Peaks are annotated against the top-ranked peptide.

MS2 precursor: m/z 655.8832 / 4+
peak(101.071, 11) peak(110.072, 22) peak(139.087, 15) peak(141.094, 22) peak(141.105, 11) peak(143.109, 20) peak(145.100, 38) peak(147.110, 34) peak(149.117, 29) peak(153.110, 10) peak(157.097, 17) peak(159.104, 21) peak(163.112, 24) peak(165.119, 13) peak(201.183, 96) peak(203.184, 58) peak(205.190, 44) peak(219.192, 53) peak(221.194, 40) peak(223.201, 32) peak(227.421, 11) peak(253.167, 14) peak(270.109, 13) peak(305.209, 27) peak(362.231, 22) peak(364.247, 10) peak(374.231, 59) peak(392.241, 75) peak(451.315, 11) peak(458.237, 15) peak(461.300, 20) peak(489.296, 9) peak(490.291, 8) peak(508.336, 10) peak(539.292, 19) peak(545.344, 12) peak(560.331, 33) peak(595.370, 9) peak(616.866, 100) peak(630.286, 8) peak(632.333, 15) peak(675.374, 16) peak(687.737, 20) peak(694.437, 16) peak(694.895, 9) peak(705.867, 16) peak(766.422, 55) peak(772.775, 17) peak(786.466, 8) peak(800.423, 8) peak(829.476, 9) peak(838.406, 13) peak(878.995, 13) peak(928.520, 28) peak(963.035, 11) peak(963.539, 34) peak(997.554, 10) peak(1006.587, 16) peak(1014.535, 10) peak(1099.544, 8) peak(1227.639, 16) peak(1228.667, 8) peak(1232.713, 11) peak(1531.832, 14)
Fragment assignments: y(1)+ +K[+304.2054] (451.315) | y(2)+ +G (508.336) | y(3)+ +S (595.370) | y(4)+ +V (694.437) | y(7)+ +PGD (963.539) | y(9)+ +LR (1232.713) | y(9)++ (616.866) | y(12)+ +PSD (1531.832) | y(12)++ (766.422) | y(14)+++ +PK[+304.2054] (687.737) | b(1)+ +[+304.2054]-S (392.241) | b(2)+ +P (489.296) | b(3)+ +A (560.331) | b(5)++ +PK[+304.2054] (545.344) | b(8)++ +PSD (694.895) | a(1)+ (364.247) | a(2)+ (461.300) | internal PGD (270.109) | cleaved tag (305.209)
Interpretation: [+304.2054]-SPAPK[+304.2054]PSDLRPGDVSGK[+304.2054] (prob. 99%)
PTMs: an iTRAQ 8-plex tag on the N-terminus, an iTRAQ 8-plex tag on K5 and an iTRAQ 8-plex tag on K17; Elemental formula: C94[13C]21H194N31[15N]3O34; Precursor error: -2.9 ppm; Matched intensity: 33%; Measured neutral mass: 2619.504 Da; Order not shown by the fragments: P4-K5, P6-D8, L9-R10, P11-D13

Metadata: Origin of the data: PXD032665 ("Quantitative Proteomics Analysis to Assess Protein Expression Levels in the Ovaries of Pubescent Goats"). This sample is of Capra hircus origin. Recorded for this sample: strain: Anhui white goat; material: ovary; itraq mix: prepubertal and pubertal ovaries. Cleaved with trypsin. The experiment used Q Exactive HF as its mass spectrometer.